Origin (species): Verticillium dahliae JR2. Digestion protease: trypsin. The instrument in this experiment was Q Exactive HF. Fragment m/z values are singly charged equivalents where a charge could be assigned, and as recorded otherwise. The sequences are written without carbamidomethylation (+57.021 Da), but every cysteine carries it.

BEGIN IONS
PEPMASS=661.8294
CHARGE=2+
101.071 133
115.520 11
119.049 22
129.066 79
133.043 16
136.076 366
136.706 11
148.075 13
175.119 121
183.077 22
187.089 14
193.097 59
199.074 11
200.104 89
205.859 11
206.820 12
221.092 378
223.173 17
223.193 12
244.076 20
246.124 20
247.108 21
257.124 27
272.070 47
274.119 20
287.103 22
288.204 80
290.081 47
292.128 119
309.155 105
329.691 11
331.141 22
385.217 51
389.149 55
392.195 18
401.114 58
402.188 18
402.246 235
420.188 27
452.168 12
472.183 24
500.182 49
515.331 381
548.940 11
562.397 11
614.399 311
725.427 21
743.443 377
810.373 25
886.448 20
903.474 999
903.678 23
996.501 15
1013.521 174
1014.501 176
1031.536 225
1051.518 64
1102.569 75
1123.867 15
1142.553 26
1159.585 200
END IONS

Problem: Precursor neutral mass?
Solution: Take the m/z, subtract 1.00728, multiply what remains by 2, and you get 1321.644 Da.

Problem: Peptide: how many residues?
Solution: It contains 11 residues.

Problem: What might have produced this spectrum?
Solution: YGAQCEVINLR, almost certain, 99%

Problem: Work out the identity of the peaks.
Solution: y1 = 175.12, y2 = 288.20, y3 = 402.25, y4 = 515.33, y5 = 614.40, y6 = 743.44, y7 = 903.47, y8 = 1031.54, y9 = 1102.57, y10 = 1159.59, b2 = 221.09, b3 = 292.13, b4 = 420.19, y3-17 = 385.22, y6-18 = 725.43, y7-17 = 886.45, y8-18 = 1013.52, y8-17 = 1014.50, y10-17 = 1142.55, b3-18 = 274.12, a2 = 193.10, a4 = 392.20, GA internal = 129.07, AQ internal = 200.10, GAQ internal = 257.12, CE-18 internal = 272.07, CE internal = 290.08, CEV internal = 389.15, imm Q = 101.07, imm C(cam) = 133.04, imm Y = 136.08

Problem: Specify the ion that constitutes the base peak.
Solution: That's y7 at m/z 903.474, in other words the last 7 residues (CEVINLR), charge 1+.